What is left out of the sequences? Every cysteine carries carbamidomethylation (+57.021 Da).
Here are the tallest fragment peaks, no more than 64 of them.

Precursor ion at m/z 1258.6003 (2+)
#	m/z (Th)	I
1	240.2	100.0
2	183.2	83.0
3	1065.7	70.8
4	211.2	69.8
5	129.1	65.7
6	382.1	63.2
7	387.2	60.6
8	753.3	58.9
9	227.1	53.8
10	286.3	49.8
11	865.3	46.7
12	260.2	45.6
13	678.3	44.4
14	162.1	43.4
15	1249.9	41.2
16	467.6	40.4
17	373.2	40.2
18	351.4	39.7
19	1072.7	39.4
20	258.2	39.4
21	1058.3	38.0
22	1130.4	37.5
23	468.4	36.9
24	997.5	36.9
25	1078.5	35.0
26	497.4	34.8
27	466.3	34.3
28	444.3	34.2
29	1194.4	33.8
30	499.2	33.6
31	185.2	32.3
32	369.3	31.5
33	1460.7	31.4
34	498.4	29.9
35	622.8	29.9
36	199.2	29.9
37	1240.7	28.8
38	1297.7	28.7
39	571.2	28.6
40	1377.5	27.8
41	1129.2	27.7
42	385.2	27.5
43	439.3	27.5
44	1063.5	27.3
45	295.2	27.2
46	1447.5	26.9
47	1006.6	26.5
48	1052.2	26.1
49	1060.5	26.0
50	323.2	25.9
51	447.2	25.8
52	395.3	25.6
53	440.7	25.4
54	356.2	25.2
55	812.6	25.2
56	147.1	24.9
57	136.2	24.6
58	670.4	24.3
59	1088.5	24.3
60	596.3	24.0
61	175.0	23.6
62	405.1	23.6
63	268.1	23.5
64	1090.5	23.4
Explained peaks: 147.1 y1+ +K | 260.2 y2+ +L | 373.2 y3+ +L | 444.3 y4+ +A | 997.5 y9+ | 1240.7 y11+ +KD | 1297.7 y12+ +G | 1460.7 y13+ +Y | 1065.7 y20++ | 258.2 b2+ +EK | 387.2 b3+ +E | 1072.7 b20++ | 1129.2 b21++ +L | 129.1 y1-H2O+ | 356.2 y3-NH3+ | 240.2 b2-H2O+ | 466.3 b4-H2O+ | 678.3 b6-H2O+ | 753.3 y7+ or b7+ | 1249.9 precursor-H2O++ | 136.2 immonium Y
Call: EKEPIVGSTDYGKDEDSAEALLK plus a sodium ion in place of a proton (+21.982 Da), site not determined [fairly high]
Source protein: Spectrin alpha chain, non-erythrocytic 1 (SPTAN1, Q13813) | Protein positions: 908-930 | Protein's organism: Homo sapiens

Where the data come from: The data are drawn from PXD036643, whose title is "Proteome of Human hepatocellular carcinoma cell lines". Origin (species): Homo sapiens. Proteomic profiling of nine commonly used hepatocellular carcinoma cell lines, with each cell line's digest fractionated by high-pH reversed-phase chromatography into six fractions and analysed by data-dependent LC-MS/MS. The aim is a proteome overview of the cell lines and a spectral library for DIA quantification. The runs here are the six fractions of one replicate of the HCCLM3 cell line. Recorded for this sample: run type: fraction series; strain: HCCLM3; material: cultured cells; health: hepatocellular carcinoma; medium: DMEM with 10% fetal bovine serum; extract: whole-cell lysate tryptic peptides, high-pH reversed-phase fractionated; fraction: 1. Cleavage enzyme: trypsin. Instrument = Q Exactive HF; fragmentation = HCD. Fragment m/z values are accurate only to about 0.5.